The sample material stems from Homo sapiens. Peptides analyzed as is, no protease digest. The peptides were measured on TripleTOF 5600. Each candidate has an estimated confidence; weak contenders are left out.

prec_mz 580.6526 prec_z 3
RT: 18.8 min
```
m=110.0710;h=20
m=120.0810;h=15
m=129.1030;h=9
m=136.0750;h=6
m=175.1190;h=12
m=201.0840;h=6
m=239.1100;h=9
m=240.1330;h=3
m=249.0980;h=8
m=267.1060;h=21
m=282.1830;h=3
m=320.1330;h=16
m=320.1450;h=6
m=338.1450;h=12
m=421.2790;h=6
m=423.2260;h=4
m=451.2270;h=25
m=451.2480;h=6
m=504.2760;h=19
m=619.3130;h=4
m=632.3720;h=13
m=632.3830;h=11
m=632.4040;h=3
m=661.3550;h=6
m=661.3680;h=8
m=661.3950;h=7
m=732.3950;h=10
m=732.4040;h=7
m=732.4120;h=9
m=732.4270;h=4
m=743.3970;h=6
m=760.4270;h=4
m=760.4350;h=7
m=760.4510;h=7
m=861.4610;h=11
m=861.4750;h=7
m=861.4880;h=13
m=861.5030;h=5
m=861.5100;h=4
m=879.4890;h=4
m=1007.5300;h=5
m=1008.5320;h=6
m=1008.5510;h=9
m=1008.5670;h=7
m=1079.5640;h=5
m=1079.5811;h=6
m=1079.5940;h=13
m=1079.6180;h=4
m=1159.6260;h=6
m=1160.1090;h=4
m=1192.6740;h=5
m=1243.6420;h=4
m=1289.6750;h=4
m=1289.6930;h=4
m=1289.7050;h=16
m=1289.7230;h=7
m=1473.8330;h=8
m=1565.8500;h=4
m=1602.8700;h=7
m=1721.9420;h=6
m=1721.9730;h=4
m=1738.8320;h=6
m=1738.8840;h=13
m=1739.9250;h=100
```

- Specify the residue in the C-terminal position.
  R, that is, arginine.

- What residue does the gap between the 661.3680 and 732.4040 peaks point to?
  The two peaks differ by 71.0360; this matches alanine (A), residue mass 71.0371.

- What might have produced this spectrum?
  HEALPLAFTQKTIDR
P(correct): 99%

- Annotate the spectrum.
  immonium H 110.0710; immonium F 120.0810; y1+ 175.1190; internal EA 201.0840; a2+ 239.1100; b2-H2O+ 249.0980; b2+ 267.1060; internal ALP 282.1830; b3-H2O+ 320.1330; b3+ 338.1450; b4+ 451.2270; y4+ 504.2760; y5+ 632.3720; b6+ 661.3680; b7+ 732.4040; y6-NH3+ 743.3970; y6+ 760.4350; b8-H2O+ 861.4610; y7+ 861.4750; b8+ 879.4890; y8+ 1008.5510; y9+ 1079.5811; y10+ 1192.6740; y11+ 1289.7230; y13+ 1473.8330; b14+ 1565.8500; y14+ 1602.8700; parent+ 1739.9250

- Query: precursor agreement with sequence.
  Calculated m/z 580.6528 implies an error of -0.4 ppm.